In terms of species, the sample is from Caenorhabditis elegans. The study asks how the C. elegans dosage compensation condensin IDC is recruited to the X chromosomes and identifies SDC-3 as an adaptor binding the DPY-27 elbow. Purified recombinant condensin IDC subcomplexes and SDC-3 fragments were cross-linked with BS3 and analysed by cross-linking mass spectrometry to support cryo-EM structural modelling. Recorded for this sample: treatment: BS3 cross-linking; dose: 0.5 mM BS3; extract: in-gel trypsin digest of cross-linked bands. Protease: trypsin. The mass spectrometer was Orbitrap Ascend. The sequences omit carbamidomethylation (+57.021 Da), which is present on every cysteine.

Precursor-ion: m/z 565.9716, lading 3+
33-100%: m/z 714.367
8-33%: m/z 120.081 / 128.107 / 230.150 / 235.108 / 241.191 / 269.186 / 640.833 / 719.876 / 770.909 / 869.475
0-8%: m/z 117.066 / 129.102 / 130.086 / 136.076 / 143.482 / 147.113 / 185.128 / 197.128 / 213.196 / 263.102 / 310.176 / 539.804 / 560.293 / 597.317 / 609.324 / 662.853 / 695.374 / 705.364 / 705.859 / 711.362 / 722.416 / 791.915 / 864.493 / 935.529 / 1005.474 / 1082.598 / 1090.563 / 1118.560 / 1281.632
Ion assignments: y12^2 at 714.367, a1 at 128.107, y13^2 at 770.909, y11^2 at 640.833, a2 at 241.191, FS internal at 235.108, immonium F at 120.081, b2 at 269.186, y2 at 310.176, y1 at 147.113, immonium Y at 136.076, y1-H2O at 129.102, y12-NH3^2 at 705.859, y6 at 695.374, y12-H2O^2 at 705.364, y1-NH3 at 130.086, y10^2 at 597.317, prec-NH3^3 at 560.293, y9^2 at 539.804
ID: (ac)-ILFSDRNISGQIYK (0.85); else something else (0.15)
Modifications: acetylation on the N-terminus; Molecular formula: C77H122N20O23; Monoisotopic mass: 1694.8992 Da; Precursor mass error: -3.7 ppm; Matched intensity: 68%; Order not fixed by the main ion series: R6-I8, S9-I12